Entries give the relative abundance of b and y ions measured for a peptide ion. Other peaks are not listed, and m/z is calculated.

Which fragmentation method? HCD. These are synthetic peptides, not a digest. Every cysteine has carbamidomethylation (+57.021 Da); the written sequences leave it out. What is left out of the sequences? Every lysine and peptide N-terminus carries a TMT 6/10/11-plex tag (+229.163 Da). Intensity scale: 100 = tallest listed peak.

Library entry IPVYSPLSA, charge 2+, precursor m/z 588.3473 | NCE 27
* 177.087 34 y(2)
* 290.171 1 y(3)
* 343.254 15 b(1)
* 387.224 35 y(4)
* 474.256 6 y(5)
* 539.375 12 b(3)
* 702.439 26 b(4)
* 789.471 100 b(5)
* 833.440 1 y(8)
* 999.608 28 b(7)

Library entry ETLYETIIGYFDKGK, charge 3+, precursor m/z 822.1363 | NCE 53
* 359.213 100 b(1)
* 376.276 18 y(1)
* 395.781 4 y(3)^2+
* 433.297 24 y(2)
* 460.260 96 b(2)
* 573.345 74 b(3)
* 736.408 30 b(4)
* 790.555 4 y(3)
* 865.450 27 b(5)
* 905.582 1 y(4)
* 966.498 8 b(6)
* 1079.582 2 b(7)

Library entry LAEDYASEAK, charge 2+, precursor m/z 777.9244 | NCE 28
* 343.254 58 b(1)
* 376.276 36 y(1)
* 414.291 32 b(2)
* 447.313 53 y(2)
* 543.334 30 b(3)
* 576.355 13 y(3)
* 658.361 100 b(4)
* 663.387 26 y(4)
* 734.425 23 y(5)
* 821.424 18 b(5)
* 892.461 18 b(6)
* 897.488 57 y(6)
* 979.493 7 b(7)
* 1012.515 17 y(7)
* 1108.536 16 b(8)
* 1141.557 12 y(8)
* 1179.573 9 b(9)
* 1212.595 20 y(9)

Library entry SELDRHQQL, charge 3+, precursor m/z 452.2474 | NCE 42
* 132.102 15 y(1)
* 317.202 23 b(1)
* 415.732 100 b(5)^2+
* 484.262 31 b(6)^2+
* 525.278 3 y(4)
* 548.291 13 b(7)^2+
* 559.329 19 b(3)
* 674.356 56 b(4)
* 796.406 3 y(6)
* 830.457 14 b(5)

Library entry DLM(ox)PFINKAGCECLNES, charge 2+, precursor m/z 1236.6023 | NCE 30
* 345.197 75 b(1)
* 458.281 57 b(2)
* 605.317 100 b(3)
* 622.250 5 y(5)
* 702.369 6 b(4)
* 717.415 22 b(8)^2+
* 752.934 26 b(9)^2+
* 781.444 7 b(10)^2+
* 849.438 10 b(5)
* 861.460 15 b(11)^2+
* 925.981 32 b(12)^2+
* 962.522 23 b(6)
* 968.345 6 y(8)
* 1005.996 38 b(13)^2+
* 1039.382 7 y(9)
* 1062.538 43 b(14)^2+
* 1076.565 7 b(7)
* 1119.560 41 b(15)^2+
* 1184.081 100 b(16)^2+
* 1396.640 9 y(10)
* 1433.823 8 b(8)
* 1504.860 8 b(9)
* 1510.683 28 y(11)
* 1623.767 7 y(12)
* 1867.888 28 y(14)

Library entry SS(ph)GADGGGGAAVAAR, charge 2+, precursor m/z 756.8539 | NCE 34
* 175.119 78 y(1)
* 246.156 11 y(2)
* 317.202 31 b(1)
* 416.262 5 y(4)
* 484.201 12 b(2)
* 612.259 8 b(4)
* 727.286 26 b(5)
* 729.400 11 y(9)
* 786.422 100 y(10)
* 901.449 13 y(11)
* 955.372 7 b(9)
* 1026.409 6 b(10)
* 1029.507 42 y(13)
* 1097.446 8 b(11)
* 1196.506 7 y(14)

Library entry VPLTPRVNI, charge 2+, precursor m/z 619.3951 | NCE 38
* 246.145 2 y(2)
* 329.239 88 b(1)
* 426.291 1 b(2)
* 447.292 11 b(6)^2+
* 455.279 2 y(8)^2+
* 496.826 2 b(7)^2+
* 539.375 8 b(3)
* 553.848 5 b(8)^2+
* 598.367 8 y(5)
* 640.423 20 b(4)
* 699.415 5 y(6)
* 812.499 3 y(7)
* 909.552 100 y(8)

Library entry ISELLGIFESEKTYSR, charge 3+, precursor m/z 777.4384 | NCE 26
* 175.119 30 y(1)
* 343.254 45 b(1)
* 442.264 45 y(5)^2+
* 550.301 76 y(7)^2+
* 559.329 12 b(3)
* 672.413 17 b(4)
* 688.356 15 y(9)^2+
* 773.409 40 y(11)^2+
* 785.497 22 b(5)
* 842.518 27 b(6)
* 886.493 26 y(13)^2+
* 903.027 37 b(12)^2+
* 953.551 19 b(13)^2+
* 955.603 28 b(7)
* 994.531 100 y(15)^2+
* 1035.082 18 b(14)^2+
* 1078.598 44 b(15)^2+
* 1231.714 26 b(9)
* 1447.788 12 b(11)